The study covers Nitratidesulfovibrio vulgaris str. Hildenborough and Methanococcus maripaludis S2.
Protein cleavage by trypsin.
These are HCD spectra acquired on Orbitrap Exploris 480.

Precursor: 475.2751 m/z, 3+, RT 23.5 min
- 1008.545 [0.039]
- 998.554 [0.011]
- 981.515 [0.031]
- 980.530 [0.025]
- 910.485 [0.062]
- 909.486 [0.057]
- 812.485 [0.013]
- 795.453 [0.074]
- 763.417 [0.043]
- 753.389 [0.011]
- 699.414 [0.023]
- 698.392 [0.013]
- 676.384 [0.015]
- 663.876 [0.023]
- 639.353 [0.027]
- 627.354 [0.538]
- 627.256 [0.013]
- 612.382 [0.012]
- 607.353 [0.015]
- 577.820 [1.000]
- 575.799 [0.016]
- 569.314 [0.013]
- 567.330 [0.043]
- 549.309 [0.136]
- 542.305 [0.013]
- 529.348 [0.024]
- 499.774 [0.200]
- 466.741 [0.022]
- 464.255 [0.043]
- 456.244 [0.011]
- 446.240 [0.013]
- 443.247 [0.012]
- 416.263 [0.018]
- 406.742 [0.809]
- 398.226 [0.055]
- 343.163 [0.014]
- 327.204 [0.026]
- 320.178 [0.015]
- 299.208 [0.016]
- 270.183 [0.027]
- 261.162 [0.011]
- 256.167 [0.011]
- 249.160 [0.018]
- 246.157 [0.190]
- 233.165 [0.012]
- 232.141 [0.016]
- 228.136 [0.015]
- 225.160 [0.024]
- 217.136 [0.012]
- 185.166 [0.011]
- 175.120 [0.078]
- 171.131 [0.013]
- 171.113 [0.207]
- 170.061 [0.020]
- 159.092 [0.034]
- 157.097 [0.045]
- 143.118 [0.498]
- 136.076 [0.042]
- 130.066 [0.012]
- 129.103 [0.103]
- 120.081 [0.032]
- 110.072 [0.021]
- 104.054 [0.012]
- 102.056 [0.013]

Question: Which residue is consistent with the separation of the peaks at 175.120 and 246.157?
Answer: The gap comes to 71.037. The residue that fits is alanine (A), residue mass 71.037.

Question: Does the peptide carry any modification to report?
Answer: The answer is no.

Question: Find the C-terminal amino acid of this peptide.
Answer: Arginine, symbol R.

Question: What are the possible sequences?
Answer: GIVGVADPLRAEAR - confident

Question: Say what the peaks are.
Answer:
mz,ion
175.120,y1
246.157,y2
446.240,y4
406.742,y7++
464.255,y8++
499.774,y9++
549.309,y10++
577.820,y11++
627.354,y12++
171.113,b2
270.183,b3
327.204,b4
698.392,y6-NH3
795.453,y7-NH3
398.226,y7-NH3++
909.486,y8-H2O
910.485,y8-NH3
980.530,y9-H2O
981.515,y9-NH3
143.118,a2
299.208,a4
129.103,internal-VG-CO
157.097,internal-VG
228.136,internal-GVA
256.167,internal-VGV
343.163,internal-GVAD
567.330,internal-PLRAE
102.056,Imm-E